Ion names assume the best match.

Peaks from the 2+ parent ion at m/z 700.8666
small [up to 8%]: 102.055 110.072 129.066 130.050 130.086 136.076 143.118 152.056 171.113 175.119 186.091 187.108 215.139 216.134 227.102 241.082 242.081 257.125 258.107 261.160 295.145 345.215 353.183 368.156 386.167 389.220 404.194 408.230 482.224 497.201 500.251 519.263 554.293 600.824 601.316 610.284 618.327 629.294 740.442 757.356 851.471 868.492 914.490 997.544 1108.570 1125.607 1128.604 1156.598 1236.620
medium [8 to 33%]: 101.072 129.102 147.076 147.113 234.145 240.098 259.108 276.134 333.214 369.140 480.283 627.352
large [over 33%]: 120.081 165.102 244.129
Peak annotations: 101.07 (imm. Q), 102.06 (imm. E), 120.08 (imm. F), 129.10 (y1-H2O), 130.09 (y1-NH3), 147.11 (y1), 187.11 (internal-VS), 216.13 (y2-H2O), 234.15 (y2), 240.10 (internal-QE-H2O), 257.13 (internal-QQ), 258.11 (internal-QE), 259.11 (b2-NH3), 261.16 (internal-LF), 276.13 (b2), 295.15 (internal-FF), 333.21 (y3), 368.16 (internal-QQE-H2O), 386.17 (internal-QQE), 389.22 (internal-QLF), 404.19 (b3), 408.23 (internal-LFF), 480.28 (y4), 554.29 (y9-H2O^2), 618.33 (y10-H2O^2), 627.35 (y5), 740.44 (y6), 757.36 (b6-NH3), 851.47 (y7-NH3), 868.49 (y7), 997.54 (y8), 1108.57 (y9-NH3), 1125.61 (y9)
Suggested sequence: FQQEQLFFVSK
Estimated confidence: secure
PTMs: none
Protein match: Uncharacterized protein (CELE_R04D3.3, Q21713)
Taxon: Caenorhabditis elegans
Observed mass: 1399.719 Da

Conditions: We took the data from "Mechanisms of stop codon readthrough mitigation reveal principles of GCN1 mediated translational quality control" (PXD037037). The study's record names Caenorhabditis elegans and Homo sapiens. Proteolytic enzyme: trypsin. How were the spectra acquired? On Q Exactive HF, using HCD.